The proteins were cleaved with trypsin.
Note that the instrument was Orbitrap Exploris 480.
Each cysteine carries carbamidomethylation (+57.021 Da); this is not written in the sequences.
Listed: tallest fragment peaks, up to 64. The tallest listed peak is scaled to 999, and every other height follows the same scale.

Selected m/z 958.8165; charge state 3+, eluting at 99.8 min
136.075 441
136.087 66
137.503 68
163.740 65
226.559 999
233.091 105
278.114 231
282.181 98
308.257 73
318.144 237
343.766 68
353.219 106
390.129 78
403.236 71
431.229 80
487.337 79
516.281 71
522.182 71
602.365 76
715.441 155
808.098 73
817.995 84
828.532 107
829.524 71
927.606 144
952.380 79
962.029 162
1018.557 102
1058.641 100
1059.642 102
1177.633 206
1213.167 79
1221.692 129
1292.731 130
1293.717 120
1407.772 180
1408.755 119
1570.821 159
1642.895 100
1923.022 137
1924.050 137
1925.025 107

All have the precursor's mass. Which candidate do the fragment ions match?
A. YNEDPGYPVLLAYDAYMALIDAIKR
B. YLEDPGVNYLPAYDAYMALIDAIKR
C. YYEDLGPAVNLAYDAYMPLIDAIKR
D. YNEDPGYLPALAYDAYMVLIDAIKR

YNEDPGYLPALAYDAYMVLIDAIKR, listed as D. Matched b and y ions: 7 for A, 5 for B, 4 for C and 15 for D.

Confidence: confident
Fragment annotation: {"487.337": "y4", "602.365": "y5", "715.441": "y6", "828.532": "y7", "927.606": "y8", "1058.641": "y9", "1221.692": "y10", "1292.731": "y11", "1407.772": "y12", "1570.821": "y13", "1923.022": "y17", "962.029": "y17^2+", "1018.557": "y18^2+", "278.114": "b2", "522.182": "b4", "390.129": "b3-NH3", "282.181": "int LPA", "318.144": "int PGY", "353.219": "int PALA", "431.229": "int PGYL", "516.281": "int PALAY", "136.075": "imm. Y", "1059.642": "y9 isotope"}